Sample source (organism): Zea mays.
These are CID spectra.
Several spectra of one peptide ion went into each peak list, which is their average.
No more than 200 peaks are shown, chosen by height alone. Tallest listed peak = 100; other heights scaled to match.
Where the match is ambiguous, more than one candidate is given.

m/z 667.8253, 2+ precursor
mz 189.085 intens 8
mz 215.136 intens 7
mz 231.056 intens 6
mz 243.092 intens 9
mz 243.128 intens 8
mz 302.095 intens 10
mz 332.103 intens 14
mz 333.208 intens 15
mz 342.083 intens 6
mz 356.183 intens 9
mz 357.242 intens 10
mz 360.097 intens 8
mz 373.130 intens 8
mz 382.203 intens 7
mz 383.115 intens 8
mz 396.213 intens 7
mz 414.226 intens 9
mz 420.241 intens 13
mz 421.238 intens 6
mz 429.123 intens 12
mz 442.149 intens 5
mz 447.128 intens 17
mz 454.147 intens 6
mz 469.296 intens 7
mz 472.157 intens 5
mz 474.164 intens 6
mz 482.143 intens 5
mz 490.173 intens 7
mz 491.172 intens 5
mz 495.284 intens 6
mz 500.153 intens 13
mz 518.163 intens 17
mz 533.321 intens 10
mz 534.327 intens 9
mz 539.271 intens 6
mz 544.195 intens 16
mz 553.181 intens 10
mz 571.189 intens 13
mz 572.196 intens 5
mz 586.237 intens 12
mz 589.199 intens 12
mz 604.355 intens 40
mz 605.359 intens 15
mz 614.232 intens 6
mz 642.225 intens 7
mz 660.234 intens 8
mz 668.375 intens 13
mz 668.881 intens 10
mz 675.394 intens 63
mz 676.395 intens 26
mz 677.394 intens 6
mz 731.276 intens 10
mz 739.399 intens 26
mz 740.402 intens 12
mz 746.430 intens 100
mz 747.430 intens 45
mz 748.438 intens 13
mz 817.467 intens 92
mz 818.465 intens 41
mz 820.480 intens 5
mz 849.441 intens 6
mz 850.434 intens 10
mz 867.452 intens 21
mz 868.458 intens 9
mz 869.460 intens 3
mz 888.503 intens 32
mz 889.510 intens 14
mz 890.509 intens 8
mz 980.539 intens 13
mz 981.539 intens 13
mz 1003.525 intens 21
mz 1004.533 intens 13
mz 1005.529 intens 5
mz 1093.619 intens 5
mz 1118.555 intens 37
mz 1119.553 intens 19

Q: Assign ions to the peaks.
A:
  333.208 y3 +VSK
  420.241 y4 +S
  533.321 y5 +L
  604.355 y6 +A
  675.394 y7 +A
  746.430 y8 +A
  817.467 y9 +A
  888.503 y10 +A
  1003.525 y11 +D
  1118.555 y12 +D
  332.103 b3 +SED
  447.128 b4 +D
  518.163 b5 +A
  589.199 b6 +A
  660.234 b7 +A
  731.276 b8 +A
  429.123 b4-H2O
  500.153 b5-H2O
  571.189 b6-H2O
  642.225 b7-H2O
  189.085 a2
  490.173 a5
  231.056 int DD
  302.095 int DDA
  342.083 int EDD-H2O
  360.097 int EDD
  373.130 int DDAA
  421.238 y4 13C
  491.172 a5 13C
  572.196 b6-H2O 13C
  605.359 y6 13C
  676.395 y7 13C
  677.394 y7 13C2
  747.430 y8 13C
  748.438 y8 13C2
  818.465 y9 13C
  889.510 y10 13C
  890.509 y10 13C2
  1004.533 y11 13C
  1005.529 y11 13C2
  1119.553 y12 13C

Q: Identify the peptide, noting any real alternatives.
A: SEDDAAAAALSVSK
Match confidence: 99%